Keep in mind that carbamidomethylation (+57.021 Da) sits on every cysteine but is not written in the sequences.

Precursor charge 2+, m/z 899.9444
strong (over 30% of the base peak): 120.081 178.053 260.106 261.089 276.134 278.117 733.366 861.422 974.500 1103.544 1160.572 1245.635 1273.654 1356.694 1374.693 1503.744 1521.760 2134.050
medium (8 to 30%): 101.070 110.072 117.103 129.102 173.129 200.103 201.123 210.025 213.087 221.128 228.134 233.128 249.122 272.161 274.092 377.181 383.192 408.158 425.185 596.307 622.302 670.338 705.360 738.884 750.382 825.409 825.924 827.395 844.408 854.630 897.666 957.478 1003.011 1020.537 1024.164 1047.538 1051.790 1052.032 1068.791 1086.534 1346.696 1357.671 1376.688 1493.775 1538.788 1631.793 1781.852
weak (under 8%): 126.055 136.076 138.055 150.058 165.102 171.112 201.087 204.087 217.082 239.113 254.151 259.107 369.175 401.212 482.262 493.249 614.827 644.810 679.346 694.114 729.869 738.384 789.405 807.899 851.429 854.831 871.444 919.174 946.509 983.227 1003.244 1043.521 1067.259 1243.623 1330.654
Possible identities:
1) [Gln->pyro-Glu]-QEKLNHQLEGLTFQM: very high
Mods: cyclisation to pyroglutamate on the N-terminus | Chemical formula: C79H123N21O25S | Calculated monoisotopic mass: 1797.8720 Da | Matched intensity: 64% | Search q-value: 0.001 | From protein: Apolipoprotein A-IV (APOA4, P06727) | Taxon: Homo sapiens | Precursor neutral mass: 1797.874 Da
Peak labels: 101.070 is imm. Q, 110.072 is imm. H, 120.081 is imm. F, 150.058 is y1, 171.112 is internal GL, 213.087 is a2, 221.128 is internal TF-CO, 228.134 is internal LN, 249.122 is internal TF, 254.151 is internal GLT-H2O, 260.106 is y2-H2O, 261.089 is y2-NH3, 272.161 is internal GLT, 276.134 is internal FQ, 278.117 is y2, 369.175 is b3, 377.181 is internal TFQ, 408.158 is y3-NH3, 425.185 is y3, 482.262 is b4, 493.249 is internal LNHQ, 596.307 is b5, 622.302 is y5-NH3, 679.346 is b12-NH3²⁺, 733.366 is b6, 825.409 is b14²⁺, 844.408 is b7-NH3, 861.422 is b7, 946.509 is a8, 957.478 is b8-NH3, 974.500 is b8, 1086.534 is b9-NH3, 1103.544 is b9, 1160.572 is b10, 1273.654 is b11, 1356.694 is b12-H2O, 1357.671 is b12-NH3, 1374.693 is b12, 1493.775 is a13, 1503.744 is b13-H2O, 1521.760 is b13, 1631.793 is b14-H2O

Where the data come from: The biological source of the sample is Homo sapiens. Recorded for this sample: material: serum. Which protease was used? None; the peptides were measured undigested. These spectra were measured on Q Exactive.